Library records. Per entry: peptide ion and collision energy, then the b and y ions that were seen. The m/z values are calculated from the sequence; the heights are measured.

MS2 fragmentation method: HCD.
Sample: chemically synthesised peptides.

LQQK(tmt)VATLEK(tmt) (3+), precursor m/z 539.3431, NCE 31
ion at 242.150, 33 "b2"
ion at 364.237, 37 "b4 2+"
ion at 370.208, 5 "b3"
ion at 376.276, 54 "y1"
ion at 413.771, 13 "b5 2+"
ion at 449.290, 8 "b6 2+"
ion at 499.813, 3 "b7 2+"
ion at 505.318, 50 "y2"
ion at 618.402, 38 "y3"
ion at 623.910, 22 "y7 2+"
ion at 687.940, 50 "y8 2+"
ion at 719.450, 100 "y4"
ion at 727.466, 4 "b4"
ion at 790.487, 61 "y5"
ion at 889.556, 14 "y6"
ion at 897.572, 3 "b6"

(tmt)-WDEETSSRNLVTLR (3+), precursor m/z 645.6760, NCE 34
ion at 175.119, 91 "y1"
ion at 389.251, 18 "y3"
ion at 488.319, 18 "y4"
ion at 531.276, 45 "b2"
ion at 573.833, 100 "y10 2+"
ion at 601.403, 9 "y5"
ion at 610.791, 18 "b8 2+"
ion at 638.354, 45 "y11 2+"
ion at 660.319, 27 "b3"
ion at 667.812, 18 "b9 2+"
ion at 702.876, 64 "y12 2+"
ion at 715.446, 18 "y6"
ion at 724.354, 18 "b10 2+"
ion at 760.389, 18 "y13 2+"
ion at 773.889, 27 "b11 2+"
ion at 789.362, 36 "b4"
ion at 824.412, 36 "b12 2+"
ion at 880.954, 27 "b13 2+"

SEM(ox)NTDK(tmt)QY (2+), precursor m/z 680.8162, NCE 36
ion at 182.081, 14 "y1"
ion at 217.082, 46 "b2"
ion at 364.117, 19 "b3"
ion at 667.398, 100 "y3"
ion at 782.425, 97 "y4"
ion at 883.472, 89 "y5"
ion at 997.515, 81 "y6"

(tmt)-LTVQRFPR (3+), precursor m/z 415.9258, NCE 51
ion at 175.119, 73 "y1"
ion at 210.124, 3 "y3 2+"
ion at 272.172, 40 "y2"
ion at 288.174, 1 "y4 2+"
ion at 343.254, 100 "b1"
ion at 401.738, 1 "y6 2+"
ion at 414.269, 2 "b5 2+"
ion at 419.240, 17 "y3"
ion at 444.302, 55 "b2"
ion at 543.370, 6 "b3"
ion at 671.429, 3 "b4"
ion at 703.400, 1 "y5"

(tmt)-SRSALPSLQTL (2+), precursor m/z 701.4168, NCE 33
ion at 233.150, 67 "y2"
ion at 585.346, 100 "b9 2+"
ion at 744.457, 33 "b5"

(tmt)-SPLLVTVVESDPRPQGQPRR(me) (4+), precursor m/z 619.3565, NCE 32
ion at 189.135, 9 "y1"
ion at 221.648, 1 "y3 2+"
ion at 317.202, 4 "b1"
ion at 369.216, 77 "y9 3+"
ion at 426.744, 1 "y7 2+"
ion at 436.569, 3 "y11 3+"
ion at 479.583, 1 "y12 3+"
ion at 512.606, 14 "y13 3+"
ion at 527.339, 23 "b3"
ion at 545.629, 10 "y14 3+"
ion at 553.320, 100 "y9 2+"
ion at 579.311, 17 "y15 3+"
ion at 610.834, 3 "y10 2+"
ion at 612.334, 6 "y16 3+"
ion at 640.423, 50 "b4"
ion at 650.029, 1 "y17 3+"
ion at 654.350, 16 "y11 2+"
ion at 718.871, 31 "y12 2+"
ion at 739.492, 18 "b5"
ion at 762.764, 3 "b19 3+"
ion at 768.406, 50 "y13 2+"
ion at 817.940, 18 "y14 2+"
ion at 840.539, 13 "b6"
ion at 868.464, 23 "y15 2+"
ion at 917.998, 6 "y16 2+"
ion at 939.608, 5 "b7"
ion at 1369.778, 7 "b11"

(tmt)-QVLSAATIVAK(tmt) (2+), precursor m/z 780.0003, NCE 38
ion at 358.229, 100 "b1"
ion at 376.276, 49 "y1"
ion at 447.313, 53 "y2"
ion at 457.297, 71 "b2"
ion at 546.381, 38 "y3"
ion at 570.381, 42 "b3"
ion at 657.413, 30 "b4"
ion at 659.465, 15 "y4"
ion at 728.450, 23 "b5"
ion at 760.513, 19 "y5"
ion at 799.488, 24 "b6"
ion at 831.550, 17 "y6"
ion at 900.535, 24 "b7"
ion at 902.587, 11 "y7"
ion at 989.619, 20 "y8"
ion at 1013.619, 8 "b8"
ion at 1102.703, 15 "y9"
ion at 1112.688, 11 "b9"
ion at 1183.725, 5 "b10"
ion at 1201.772, 10 "y10"

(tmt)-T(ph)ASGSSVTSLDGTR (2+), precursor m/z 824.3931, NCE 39
ion at 175.119, 22 "y1"
ion at 276.167, 2 "y2"
ion at 333.188, 100 "y3"
ion at 411.184, 7 "b1"
ion at 448.215, 4 "y4"
ion at 561.299, 2 "y5"
ion at 626.275, 1 "b4"
ion at 648.331, 4 "y6"
ion at 749.379, 5 "y7"
ion at 848.447, 2 "y8"
ion at 935.479, 4 "y9"
ion at 1022.511, 3 "y10"
ion at 1079.533, 4 "y11"
ion at 1166.565, 7 "y12"
ion at 1237.602, 8 "y13"

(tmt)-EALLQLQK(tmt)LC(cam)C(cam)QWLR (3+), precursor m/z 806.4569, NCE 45
ion at 175.119, 50 "y1"
ion at 288.203, 9 "y2"
ion at 359.213, 80 "b1"
ion at 430.250, 95 "b2"
ion at 474.282, 7 "y3"
ion at 543.334, 100 "b3"
ion at 602.341, 8 "y4"
ion at 656.418, 49 "b4"
ion at 691.942, 10 "b8 2+"
ion at 748.484, 4 "b9 2+"
ion at 762.372, 9 "y5"
ion at 784.477, 40 "b5"
ion at 828.500, 3 "b10 2+"
ion at 897.561, 12 "b6"
ion at 922.402, 12 "y6"
ion at 1025.619, 9 "b7"
ion at 1035.486, 16 "y7"
ion at 1392.744, 4 "y8"
ion at 1520.803, 4 "y9"
ion at 1633.887, 3 "y10"

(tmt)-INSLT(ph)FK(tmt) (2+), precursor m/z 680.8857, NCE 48
ion at 343.254, 100 "b1"
ion at 376.276, 83 "y1"
ion at 457.297, 87 "b2"
ion at 523.344, 56 "y2"
ion at 544.329, 68 "b3"
ion at 657.413, 19 "b4"

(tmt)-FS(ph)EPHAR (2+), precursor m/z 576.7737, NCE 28
ion at 175.119, 35 "y1"
ion at 246.156, 8 "y2"
ion at 377.239, 11 "b1"
ion at 383.215, 2 "y3"
ion at 454.199, 4 "b5 2+"
ion at 480.268, 100 "y4"
ion at 489.718, 2 "b6 2+"
ion at 544.237, 17 "b2"
ion at 609.310, 43 "y5"
ion at 673.280, 24 "b3"
ion at 776.309, 5 "y6"
ion at 907.391, 5 "b5"
ion at 978.428, 6 "b6"